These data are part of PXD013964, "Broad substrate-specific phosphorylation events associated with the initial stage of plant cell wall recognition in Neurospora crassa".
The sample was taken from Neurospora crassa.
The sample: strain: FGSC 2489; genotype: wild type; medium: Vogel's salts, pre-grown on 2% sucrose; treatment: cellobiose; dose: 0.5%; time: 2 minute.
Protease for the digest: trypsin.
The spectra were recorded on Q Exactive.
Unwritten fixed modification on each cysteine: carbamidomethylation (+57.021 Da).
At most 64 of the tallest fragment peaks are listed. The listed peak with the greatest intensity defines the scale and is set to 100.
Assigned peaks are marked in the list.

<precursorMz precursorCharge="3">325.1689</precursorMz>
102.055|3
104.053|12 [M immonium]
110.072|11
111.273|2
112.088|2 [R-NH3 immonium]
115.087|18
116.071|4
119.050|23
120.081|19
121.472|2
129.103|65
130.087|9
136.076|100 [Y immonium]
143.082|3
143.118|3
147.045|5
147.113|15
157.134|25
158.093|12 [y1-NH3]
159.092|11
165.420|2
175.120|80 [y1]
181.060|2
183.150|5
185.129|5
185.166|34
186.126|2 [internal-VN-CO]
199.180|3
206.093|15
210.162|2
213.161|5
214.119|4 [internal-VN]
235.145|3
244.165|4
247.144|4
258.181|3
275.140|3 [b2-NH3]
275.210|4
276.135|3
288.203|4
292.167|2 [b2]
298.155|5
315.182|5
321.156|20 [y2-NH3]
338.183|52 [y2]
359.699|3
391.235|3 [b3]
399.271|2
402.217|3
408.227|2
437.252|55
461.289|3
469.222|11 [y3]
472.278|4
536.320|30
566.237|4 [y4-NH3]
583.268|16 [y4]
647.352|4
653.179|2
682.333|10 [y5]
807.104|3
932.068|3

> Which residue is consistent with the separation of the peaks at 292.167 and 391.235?
Difference 99.068, in line with valine (V) (residue mass 99.068).

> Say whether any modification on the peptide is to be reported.
Negative.

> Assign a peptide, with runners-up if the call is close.
1) YKVNMYR 98%

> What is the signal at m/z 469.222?
m/z 469.222 is assigned as y3, that is, the last 3 residues (MYR), charge 1+.

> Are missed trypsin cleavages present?
1, C-terminal to K2.